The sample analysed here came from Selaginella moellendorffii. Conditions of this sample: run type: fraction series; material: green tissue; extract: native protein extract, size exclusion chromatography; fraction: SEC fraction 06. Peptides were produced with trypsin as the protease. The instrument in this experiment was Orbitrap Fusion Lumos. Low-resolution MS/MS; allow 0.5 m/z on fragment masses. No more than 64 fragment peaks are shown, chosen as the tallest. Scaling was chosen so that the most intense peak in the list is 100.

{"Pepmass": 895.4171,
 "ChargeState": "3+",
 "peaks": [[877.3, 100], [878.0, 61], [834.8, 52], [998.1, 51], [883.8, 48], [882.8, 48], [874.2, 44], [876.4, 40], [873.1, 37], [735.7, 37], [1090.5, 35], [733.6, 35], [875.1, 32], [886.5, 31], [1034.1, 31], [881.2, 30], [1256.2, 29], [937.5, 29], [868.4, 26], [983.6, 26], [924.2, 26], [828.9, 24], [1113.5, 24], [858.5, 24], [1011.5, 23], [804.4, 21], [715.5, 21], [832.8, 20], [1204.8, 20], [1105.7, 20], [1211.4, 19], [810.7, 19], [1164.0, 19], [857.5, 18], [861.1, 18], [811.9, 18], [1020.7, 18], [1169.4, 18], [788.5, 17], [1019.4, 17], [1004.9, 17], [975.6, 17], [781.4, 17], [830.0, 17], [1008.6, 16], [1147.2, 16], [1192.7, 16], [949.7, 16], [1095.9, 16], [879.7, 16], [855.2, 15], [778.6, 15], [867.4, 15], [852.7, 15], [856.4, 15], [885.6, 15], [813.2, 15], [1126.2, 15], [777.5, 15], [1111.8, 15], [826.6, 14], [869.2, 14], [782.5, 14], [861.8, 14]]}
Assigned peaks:
- 735.7: y6+
- 834.8: y7+
- 1020.7: y9+
- 949.7: b8+
- 1204.8: b11+
- 1113.5: b20++
- 1164.0: b21++
Sequences that fit: {"FFDGYGFDPSALSM[Oxidation]LDAVQM[Oxidation]TLAR": "60%"}